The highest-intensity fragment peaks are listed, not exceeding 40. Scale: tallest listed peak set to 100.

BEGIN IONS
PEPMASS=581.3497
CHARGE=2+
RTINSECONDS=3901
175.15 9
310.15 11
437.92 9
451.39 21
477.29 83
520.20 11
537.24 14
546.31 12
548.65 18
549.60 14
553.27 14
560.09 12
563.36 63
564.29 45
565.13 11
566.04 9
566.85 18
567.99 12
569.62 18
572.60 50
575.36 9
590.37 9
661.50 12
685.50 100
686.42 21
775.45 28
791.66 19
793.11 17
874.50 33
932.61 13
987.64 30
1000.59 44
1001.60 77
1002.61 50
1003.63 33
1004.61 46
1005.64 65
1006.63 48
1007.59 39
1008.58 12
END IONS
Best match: [TMTpro]-DGLALGVGR - about even, 50%; else [TMTpro]-PVAASSAVR - less likely, 10%; else [TMTpro]-LQDLVNR - less likely, 5%
Precursor neutral mass: 1160.685 Da
Peak labels, taking the likeliest candidate: y7 685.50, b2 477.29, b8 987.64, y7+i 686.42, b4 661.50, y1 175.15, b3 590.37

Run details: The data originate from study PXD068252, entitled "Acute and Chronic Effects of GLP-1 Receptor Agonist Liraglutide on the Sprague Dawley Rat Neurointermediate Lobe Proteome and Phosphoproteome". The sample was prepared from Rattus norvegicus. Experimental condition: material: neurointermediate lobe of pituitary; strain: Sprague Dawley; fraction: 10. Proteolysis was carried out with trypsin. These are CID spectra acquired on Orbitrap Fusion Lumos. Fragment m/z values are accurate only to about 0.5.